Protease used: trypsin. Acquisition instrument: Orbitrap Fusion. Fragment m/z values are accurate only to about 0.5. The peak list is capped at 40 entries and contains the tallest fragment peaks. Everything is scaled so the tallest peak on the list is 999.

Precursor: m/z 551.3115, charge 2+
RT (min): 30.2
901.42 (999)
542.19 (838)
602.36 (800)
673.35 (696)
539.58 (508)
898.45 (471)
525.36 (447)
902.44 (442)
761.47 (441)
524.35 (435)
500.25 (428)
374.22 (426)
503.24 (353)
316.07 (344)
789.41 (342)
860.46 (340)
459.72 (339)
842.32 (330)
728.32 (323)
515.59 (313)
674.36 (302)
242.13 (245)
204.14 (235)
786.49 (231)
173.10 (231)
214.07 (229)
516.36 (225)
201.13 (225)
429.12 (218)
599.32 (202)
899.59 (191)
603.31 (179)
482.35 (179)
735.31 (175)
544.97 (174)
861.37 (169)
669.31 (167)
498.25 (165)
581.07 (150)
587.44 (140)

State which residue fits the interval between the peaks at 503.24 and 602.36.
The residue mass of valine (V) is 99.07, which matches the gap of 99.12.

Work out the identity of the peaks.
{"a2": 173.10, "b2": 201.13, "y2": 204.14, "b3": 316.07, "y4": 374.22, "b4": 429.12, "b5": 500.25, "y5": 503.24, "precursor-H2O++": 542.19, "b6": 599.32, "y6": 602.36, "y6 M+1": 603.31, "y7": 673.35, "y7 M+1": 674.36, "b7": 728.32, "y8": 786.49, "b9": 898.45, "b9 M+1": 899.59, "y9": 901.42, "y9 M+1": 902.44}

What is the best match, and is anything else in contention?
SLDLAVEGLGK
Posterior probability: 99%
Alternatives: -

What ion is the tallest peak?
The ion at m/z 901.42 is y9, corresponding to the last 9 residues (DLAVEGLGK), charge 1+.